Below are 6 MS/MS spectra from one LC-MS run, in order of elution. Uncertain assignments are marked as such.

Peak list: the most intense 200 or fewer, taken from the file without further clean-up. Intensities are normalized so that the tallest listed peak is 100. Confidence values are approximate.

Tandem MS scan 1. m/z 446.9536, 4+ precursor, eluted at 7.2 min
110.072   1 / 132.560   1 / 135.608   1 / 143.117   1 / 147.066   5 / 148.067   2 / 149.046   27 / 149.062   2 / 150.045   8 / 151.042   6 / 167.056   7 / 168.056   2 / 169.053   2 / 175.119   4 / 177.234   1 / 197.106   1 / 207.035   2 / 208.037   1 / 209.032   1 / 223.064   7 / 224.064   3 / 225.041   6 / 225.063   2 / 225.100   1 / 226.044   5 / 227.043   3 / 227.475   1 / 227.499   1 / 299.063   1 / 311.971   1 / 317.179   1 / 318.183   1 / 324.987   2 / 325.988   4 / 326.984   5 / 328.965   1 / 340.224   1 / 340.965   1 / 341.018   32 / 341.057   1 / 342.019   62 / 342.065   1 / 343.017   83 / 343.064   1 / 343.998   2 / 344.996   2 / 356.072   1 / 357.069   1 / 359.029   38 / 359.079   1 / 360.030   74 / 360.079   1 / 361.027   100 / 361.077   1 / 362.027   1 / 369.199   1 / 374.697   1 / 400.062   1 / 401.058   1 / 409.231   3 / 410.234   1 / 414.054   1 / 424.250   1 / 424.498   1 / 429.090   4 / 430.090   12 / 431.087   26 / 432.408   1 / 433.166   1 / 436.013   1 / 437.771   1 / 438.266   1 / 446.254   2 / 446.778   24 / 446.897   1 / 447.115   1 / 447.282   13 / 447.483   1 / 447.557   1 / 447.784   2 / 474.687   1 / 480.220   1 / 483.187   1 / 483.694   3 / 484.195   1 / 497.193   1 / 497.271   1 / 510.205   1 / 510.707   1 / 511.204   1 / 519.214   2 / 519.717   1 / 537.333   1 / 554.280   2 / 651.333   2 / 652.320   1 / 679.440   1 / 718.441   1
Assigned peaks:
- 110.07: imm(H)
- 175.12: y1
- 197.11: a2
- 225.10: b2
- 369.20: y3
- 374.70: y7++
- 433.17: b7++
- 474.69: b8-H2O++
- 483.19: b4
- 483.69: b8++
- 484.20: b8++ isotope
- 510.21: b9-H2O++
- 510.71: b9-H2O++ isotope
- 511.20: b9-H2O++ 2nd isotope
- 519.21: b9++
- 519.72: b9++ isotope
- 554.28: y5
- 651.33: y6
Top candidate: SHEEMHNTAPPGQGHR [likely]
Neutral mass: 1783.785 Da

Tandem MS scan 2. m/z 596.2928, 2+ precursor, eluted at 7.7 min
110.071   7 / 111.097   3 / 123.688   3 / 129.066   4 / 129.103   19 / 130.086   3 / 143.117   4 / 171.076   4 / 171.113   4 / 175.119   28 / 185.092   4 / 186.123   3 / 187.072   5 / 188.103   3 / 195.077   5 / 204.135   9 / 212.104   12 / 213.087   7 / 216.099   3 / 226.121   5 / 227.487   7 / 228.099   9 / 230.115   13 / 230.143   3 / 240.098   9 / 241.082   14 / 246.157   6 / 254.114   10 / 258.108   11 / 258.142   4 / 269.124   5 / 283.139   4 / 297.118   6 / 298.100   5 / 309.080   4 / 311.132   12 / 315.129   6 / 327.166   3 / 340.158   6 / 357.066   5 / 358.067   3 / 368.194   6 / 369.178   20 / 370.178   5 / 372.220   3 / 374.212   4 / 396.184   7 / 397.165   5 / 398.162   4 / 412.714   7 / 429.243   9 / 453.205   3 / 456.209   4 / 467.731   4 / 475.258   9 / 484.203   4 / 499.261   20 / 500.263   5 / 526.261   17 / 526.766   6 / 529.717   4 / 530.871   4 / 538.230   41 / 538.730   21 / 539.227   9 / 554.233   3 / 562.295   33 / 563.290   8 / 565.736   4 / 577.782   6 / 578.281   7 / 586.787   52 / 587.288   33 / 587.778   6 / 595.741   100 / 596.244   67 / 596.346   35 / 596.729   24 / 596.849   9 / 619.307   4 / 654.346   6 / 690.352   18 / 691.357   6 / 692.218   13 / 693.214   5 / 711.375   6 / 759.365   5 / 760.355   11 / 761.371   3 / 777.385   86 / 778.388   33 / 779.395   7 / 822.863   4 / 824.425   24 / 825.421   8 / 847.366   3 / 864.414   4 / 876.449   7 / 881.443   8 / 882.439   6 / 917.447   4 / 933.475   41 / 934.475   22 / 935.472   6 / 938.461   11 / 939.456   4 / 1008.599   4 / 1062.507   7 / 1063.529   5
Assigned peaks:
- 175.12: y1
- 187.07: int. EG
- 188.10: int. SQ-CO
- 216.10: int. SQ
- 230.12: a2
- 240.10: b2-H2O
- 241.08: b2-NH3
- 246.16: y2
- 258.11: b2
- 297.12: b3-H2O
- 298.10: b3-NH3
- 315.13: b3
- 374.21: y3
- 396.18: b4-H2O
- 397.17: b4-NH3
- 475.26: y4
- 484.20: b5-NH3
- 562.30: y5
- 586.79: precursor-H2O++
- 587.29: precursor-H2O++ isotope
- 690.35: y6
- 691.36: y6 isotope
- 759.37: y7-H2O
- 760.36: y7-NH3
- 777.39: y7
- 778.39: y7 isotope
- 779.40: y7 2nd isotope
- 876.45: y8
- 933.48: y9
- 934.48: y9 isotope
- 935.47: y9 2nd isotope
- 1062.51: y10
Top candidate: QEGVSQSTQAR with an M+1 precursor [confident]
Elemental formula: C46H79N17O20
Intensity explained: 40%
Backbone bonds with an ion: 10 of 10
Neutral mass: 1190.571 Da (M+1 peak)

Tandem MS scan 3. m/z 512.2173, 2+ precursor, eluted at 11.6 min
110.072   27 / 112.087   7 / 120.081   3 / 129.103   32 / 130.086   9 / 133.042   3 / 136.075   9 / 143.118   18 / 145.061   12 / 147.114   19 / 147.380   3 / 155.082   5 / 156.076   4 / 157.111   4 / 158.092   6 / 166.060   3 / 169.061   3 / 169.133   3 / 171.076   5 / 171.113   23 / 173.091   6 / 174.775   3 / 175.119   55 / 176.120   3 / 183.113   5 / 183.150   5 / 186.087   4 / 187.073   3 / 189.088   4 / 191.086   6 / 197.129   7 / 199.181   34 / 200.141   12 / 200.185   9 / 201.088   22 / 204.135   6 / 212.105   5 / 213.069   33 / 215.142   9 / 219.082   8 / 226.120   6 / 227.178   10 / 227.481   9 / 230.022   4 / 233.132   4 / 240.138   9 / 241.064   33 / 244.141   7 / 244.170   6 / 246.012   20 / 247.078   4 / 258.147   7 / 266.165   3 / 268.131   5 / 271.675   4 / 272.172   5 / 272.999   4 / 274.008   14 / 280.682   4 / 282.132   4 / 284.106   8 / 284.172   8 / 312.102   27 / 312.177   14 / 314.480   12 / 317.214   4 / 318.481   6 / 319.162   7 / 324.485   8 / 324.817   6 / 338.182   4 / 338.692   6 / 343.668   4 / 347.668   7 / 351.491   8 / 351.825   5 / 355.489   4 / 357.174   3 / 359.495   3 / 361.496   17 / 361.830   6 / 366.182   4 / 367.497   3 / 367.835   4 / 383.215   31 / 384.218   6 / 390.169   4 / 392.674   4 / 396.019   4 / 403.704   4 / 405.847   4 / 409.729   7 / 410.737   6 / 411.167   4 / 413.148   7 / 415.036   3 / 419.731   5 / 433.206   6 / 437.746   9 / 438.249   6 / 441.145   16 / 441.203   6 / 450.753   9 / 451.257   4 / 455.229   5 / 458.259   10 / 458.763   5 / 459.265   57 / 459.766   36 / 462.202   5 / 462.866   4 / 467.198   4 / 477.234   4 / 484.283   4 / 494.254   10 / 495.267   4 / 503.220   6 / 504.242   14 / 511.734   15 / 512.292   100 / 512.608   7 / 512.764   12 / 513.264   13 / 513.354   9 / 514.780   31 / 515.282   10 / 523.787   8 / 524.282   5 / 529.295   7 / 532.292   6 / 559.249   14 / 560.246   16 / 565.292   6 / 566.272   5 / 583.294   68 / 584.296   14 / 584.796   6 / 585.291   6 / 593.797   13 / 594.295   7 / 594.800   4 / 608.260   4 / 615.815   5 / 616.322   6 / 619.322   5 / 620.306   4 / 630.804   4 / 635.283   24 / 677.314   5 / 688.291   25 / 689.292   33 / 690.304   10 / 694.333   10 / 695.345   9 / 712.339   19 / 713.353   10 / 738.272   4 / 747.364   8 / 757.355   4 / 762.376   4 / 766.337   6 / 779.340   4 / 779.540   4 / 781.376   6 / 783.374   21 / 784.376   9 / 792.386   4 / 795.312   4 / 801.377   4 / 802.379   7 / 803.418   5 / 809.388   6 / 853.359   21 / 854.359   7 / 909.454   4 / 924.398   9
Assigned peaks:
- 110.07: imm(H)
- 112.09: imm(R-NH3)
- 158.09: y1-NH3
- 175.12: y1
- 176.12: y1 isotope
- 213.07: a2
- 241.06: b2
- 284.11: a3
- 312.10: b3
- 312.18: y2
- 347.67: y6-H2O++
- 383.22: y3
- 384.22: y3 isotope
- 413.15: a4
- 441.15: b4
- 566.27: y5-NH3
- 583.29: y5
- 584.30: y5 isotope
- 694.33: y6-H2O
- 712.34: y6
- 783.37: y7
- 784.38: y7 isotope
Top candidate: C[Pyro-carbamidomethyl]PAEAEAHR [likely]
Neutral mass: 1022.420 Da

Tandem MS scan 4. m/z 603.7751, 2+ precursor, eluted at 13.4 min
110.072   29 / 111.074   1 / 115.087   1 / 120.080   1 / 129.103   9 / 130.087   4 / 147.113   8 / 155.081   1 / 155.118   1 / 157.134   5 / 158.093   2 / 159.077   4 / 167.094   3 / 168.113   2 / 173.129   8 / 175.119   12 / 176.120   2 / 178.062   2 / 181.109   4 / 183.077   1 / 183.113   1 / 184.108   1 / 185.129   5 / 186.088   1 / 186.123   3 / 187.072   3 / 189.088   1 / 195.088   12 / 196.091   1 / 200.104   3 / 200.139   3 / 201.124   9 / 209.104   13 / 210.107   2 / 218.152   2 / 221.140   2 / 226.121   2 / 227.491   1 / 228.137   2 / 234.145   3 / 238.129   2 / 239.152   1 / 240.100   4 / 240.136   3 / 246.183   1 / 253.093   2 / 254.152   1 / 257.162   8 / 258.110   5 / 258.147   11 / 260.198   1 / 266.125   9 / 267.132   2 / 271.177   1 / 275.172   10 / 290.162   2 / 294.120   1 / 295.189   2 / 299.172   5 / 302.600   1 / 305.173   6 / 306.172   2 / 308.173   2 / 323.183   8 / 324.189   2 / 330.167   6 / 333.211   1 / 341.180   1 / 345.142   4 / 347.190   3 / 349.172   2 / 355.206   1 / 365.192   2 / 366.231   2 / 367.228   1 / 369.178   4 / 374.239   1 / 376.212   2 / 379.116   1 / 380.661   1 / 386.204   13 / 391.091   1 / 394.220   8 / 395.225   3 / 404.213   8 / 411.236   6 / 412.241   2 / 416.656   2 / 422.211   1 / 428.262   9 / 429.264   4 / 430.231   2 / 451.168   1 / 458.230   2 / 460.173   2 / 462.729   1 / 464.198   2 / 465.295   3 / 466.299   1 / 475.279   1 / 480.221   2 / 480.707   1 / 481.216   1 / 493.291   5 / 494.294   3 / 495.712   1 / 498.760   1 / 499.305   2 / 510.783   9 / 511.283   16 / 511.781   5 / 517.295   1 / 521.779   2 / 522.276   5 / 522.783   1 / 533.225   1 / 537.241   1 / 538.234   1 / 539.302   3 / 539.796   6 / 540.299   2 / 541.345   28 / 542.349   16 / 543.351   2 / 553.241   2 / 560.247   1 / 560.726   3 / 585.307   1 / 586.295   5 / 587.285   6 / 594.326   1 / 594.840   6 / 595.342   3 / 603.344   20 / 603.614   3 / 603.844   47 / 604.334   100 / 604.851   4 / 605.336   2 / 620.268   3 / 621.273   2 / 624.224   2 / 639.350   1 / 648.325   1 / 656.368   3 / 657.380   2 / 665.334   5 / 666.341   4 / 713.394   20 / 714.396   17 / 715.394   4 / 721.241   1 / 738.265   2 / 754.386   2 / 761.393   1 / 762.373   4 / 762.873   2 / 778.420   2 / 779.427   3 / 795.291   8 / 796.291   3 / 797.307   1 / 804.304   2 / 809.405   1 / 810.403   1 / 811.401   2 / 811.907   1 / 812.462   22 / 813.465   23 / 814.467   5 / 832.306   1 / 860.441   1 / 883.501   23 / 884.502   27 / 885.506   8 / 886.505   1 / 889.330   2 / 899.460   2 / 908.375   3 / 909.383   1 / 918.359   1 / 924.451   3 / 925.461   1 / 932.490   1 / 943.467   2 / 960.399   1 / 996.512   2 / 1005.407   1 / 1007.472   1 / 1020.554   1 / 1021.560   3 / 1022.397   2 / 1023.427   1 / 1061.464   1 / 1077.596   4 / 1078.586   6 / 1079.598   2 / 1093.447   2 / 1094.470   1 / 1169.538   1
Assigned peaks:
- 129.10: y1-H2O
- 130.09: y1-NH3
- 147.11: y1
- 157.13: a2
- 185.13: b2
- 234.15: y2
- 271.18: a3
- 299.17: b3
- 349.17: y3
- 464.20: y4
- 538.23: y10-H2O++
- 624.22: y5
- 721.24: y6-NH3
- 738.27: y6
- 795.29: y7
- 796.29: y7 isotope
- 908.38: y8
- 909.38: y8 isotope
- 1005.41: y9-NH3
- 1093.45: y10
Top candidate: IANLGNC[Carbamidomethyl]N[Deamidated]DSK [probable]
Elemental formula: C47H79N15O20S
Intensity explained: 7%
Backbone bonds with an ion: 10 of 10
Neutral mass: 1205.536 Da

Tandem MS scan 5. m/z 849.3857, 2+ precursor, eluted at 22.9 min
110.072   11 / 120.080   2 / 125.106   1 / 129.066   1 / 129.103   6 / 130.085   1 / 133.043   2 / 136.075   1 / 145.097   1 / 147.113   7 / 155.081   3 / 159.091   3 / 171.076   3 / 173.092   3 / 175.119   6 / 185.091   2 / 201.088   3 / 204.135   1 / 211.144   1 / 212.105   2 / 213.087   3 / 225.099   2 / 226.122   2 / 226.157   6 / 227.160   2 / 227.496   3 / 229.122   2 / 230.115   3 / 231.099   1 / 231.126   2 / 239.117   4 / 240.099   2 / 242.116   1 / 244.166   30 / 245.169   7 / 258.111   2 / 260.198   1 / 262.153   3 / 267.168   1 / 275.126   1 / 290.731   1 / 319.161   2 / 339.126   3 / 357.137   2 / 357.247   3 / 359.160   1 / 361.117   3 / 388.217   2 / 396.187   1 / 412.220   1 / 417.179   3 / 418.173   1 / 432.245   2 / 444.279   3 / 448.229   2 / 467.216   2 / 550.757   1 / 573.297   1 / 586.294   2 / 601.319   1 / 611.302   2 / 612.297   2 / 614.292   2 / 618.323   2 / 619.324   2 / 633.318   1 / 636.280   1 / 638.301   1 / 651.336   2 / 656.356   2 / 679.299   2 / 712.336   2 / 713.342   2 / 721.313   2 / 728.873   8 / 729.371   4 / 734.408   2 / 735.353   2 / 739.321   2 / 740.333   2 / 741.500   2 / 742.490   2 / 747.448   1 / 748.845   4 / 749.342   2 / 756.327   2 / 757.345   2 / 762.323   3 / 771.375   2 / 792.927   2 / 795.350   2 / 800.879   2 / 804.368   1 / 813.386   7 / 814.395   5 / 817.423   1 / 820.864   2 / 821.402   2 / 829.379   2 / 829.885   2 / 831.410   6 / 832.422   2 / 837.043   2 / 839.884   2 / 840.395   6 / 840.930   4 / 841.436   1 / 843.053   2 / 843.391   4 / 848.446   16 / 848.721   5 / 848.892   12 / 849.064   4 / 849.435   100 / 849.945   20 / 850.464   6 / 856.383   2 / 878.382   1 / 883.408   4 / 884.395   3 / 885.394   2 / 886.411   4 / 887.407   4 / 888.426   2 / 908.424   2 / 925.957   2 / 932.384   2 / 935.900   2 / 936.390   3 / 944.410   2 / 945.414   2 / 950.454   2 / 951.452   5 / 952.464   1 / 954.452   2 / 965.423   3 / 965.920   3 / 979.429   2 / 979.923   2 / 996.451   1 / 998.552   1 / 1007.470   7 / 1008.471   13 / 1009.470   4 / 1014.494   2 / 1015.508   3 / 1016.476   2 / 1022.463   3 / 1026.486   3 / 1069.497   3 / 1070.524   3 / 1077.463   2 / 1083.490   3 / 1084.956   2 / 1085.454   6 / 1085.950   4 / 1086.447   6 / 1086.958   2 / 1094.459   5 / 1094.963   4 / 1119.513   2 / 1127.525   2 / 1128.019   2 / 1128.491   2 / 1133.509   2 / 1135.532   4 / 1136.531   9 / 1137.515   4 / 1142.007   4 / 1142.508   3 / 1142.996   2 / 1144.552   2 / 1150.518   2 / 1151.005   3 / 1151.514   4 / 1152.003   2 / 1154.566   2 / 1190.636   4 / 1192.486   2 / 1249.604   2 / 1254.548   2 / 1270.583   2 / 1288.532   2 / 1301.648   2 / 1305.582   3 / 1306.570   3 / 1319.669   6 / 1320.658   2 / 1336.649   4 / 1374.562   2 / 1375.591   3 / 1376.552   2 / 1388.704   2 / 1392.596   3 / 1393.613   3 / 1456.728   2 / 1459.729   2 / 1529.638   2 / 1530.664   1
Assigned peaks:
- 110.07: imm(H)
- 133.04: imm(C(cam))
- 136.08: imm(Y)
- 159.09: imm(W)
- 173.09: a2
- 175.12: y1
- 201.09: b2
- 262.15: y2
- 361.12: b3
- 448.23: y3
- 467.22: y7-NH3++
- 611.30: y4
- 712.34: y5
- 713.34: y5 isotope
- 813.39: y6
- 814.40: y6 isotope
- 839.88: precursor-NH3++
- 950.45: y7
- 951.45: y7 isotope
- 952.46: y7 2nd isotope
- 1007.47: y8
- 1008.47: y8 isotope
- 1009.47: y8 2nd isotope
- 1085.45: b10
- 1135.53: y9
- 1136.53: y9 isotope
Top candidate: AEC[Carbamidomethyl]SLQGHTTYWSR with an M+2 precursor [possible] or AEC[Carbamidomethyl]SLQ[Deamidated]GHTTYWSR with an M+1 precursor [unlikely]
Neutral mass: 1696.757 Da (M+2 peak)

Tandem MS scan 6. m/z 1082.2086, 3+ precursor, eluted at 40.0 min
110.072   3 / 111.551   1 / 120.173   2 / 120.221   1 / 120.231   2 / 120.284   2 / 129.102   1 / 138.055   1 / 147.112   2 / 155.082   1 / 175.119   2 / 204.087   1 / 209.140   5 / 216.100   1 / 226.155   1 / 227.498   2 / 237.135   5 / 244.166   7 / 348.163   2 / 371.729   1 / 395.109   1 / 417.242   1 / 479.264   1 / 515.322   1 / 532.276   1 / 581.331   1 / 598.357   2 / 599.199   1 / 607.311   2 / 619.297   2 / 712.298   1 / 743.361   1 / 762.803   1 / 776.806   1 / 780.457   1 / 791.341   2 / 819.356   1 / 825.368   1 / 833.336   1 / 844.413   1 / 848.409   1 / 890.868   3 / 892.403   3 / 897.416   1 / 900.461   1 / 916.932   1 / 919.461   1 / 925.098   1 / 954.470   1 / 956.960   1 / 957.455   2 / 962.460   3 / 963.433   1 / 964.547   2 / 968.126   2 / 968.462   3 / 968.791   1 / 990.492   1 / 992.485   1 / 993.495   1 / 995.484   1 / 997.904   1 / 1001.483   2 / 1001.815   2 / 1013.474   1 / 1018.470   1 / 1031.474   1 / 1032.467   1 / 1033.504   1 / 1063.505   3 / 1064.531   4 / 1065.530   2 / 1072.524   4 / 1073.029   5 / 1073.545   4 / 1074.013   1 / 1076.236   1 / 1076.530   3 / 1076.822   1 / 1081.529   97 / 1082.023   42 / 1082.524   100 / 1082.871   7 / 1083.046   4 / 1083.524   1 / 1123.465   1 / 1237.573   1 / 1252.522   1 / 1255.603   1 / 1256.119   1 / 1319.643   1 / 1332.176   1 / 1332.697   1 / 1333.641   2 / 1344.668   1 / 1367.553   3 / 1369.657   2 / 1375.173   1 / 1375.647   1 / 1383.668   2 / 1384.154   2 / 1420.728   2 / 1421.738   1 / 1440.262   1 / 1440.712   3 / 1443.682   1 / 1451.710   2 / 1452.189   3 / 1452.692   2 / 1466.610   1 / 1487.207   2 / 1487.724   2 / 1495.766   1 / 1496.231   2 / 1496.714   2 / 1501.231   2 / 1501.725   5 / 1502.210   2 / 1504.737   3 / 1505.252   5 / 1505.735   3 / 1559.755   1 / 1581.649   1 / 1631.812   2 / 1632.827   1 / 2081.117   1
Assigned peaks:
- 110.07: imm(H)
- 129.10: y1-H2O
- 147.11: y1
- 209.14: a2
- 226.16: y2-H2O
- 237.14: b2
- 244.17: y2
- 348.16: b3-H2O
- 479.26: b4
- 607.31: b5
- 848.41: b14++
- 916.93: b15++
- 956.96: y16++
- 957.46: b16-H2O++
- 992.49: b8
- 993.50: b8 isotope
- 1076.53: precursor-NH3+++
- 1255.60: y21++
- 1319.64: y22++
- 1332.70: b11
- 1375.17: y23-NH3++
- 1383.67: y23++
- 1451.71: b24++
- 1496.23: y25-NH3++
- 1501.23: b25++
- 1501.73: b25++ isotope
- 1504.74: y25++
- 1505.25: y25++ isotope
- 1631.81: y14-NH3
- 1632.83: y14-NH3 isotope
Top candidate: HVELQQQELQVPEVHVELQQQESQVPK with a potassium ion in place of a proton (+37.956 Da); the site is not settled [possible]
Neutral mass: 3243.604 Da

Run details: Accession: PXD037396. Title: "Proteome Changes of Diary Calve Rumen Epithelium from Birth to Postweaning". The sample under study is from Bos taurus. Conditions of this sample: strain: Holstein; material: rumen epithelium. Proteins were subjected to digestion with trypsin. Recorded with HCD fragmentation (instrument: Q Exactive HF).